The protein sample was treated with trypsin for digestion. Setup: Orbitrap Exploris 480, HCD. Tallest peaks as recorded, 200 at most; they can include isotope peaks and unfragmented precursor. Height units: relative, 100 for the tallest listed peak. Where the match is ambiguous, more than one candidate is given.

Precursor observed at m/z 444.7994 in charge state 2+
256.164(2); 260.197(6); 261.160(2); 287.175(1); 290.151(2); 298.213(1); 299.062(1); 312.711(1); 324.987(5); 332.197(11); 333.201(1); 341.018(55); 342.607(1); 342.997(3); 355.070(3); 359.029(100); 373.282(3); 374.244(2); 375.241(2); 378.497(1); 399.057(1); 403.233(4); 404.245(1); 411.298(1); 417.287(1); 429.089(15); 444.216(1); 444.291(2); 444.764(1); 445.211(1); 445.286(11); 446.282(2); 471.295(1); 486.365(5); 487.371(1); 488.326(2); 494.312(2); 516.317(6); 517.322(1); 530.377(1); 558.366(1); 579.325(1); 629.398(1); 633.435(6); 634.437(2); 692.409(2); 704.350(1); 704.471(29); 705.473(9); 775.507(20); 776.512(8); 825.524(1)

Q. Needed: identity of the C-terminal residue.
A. Lysine (K).

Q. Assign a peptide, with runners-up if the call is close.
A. LAAFLLIK
Confidence: 0.99

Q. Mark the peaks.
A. b3 at 256.164 | y2 at 260.197 | internal AAF at 290.151 | internal AFL at 332.197 | internal AFL isotope at 333.201 | y3 at 373.282 | internal FLL at 374.244 | a4 at 375.241 | b4 at 403.233 | y4 at 486.365 | y4 isotope at 487.371 | a5 at 488.326 | b5 at 516.317 | b5 isotope at 517.322 | b6 at 629.398 | y5 at 633.435 | y5 isotope at 634.437 | y6 at 704.471 | y6 isotope at 705.473 | y7 at 775.507 | y7 isotope at 776.512

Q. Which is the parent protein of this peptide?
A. DUF262 domain-containing protein (MXAN_0599, Q1DEQ6), residues 372 to 379.

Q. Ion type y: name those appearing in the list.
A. y2, y3, y4, y5, y6 and y7.

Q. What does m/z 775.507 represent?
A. What appears at m/z 775.507 is y7, namely the last 7 residues (AAFLLIK), charge 1+.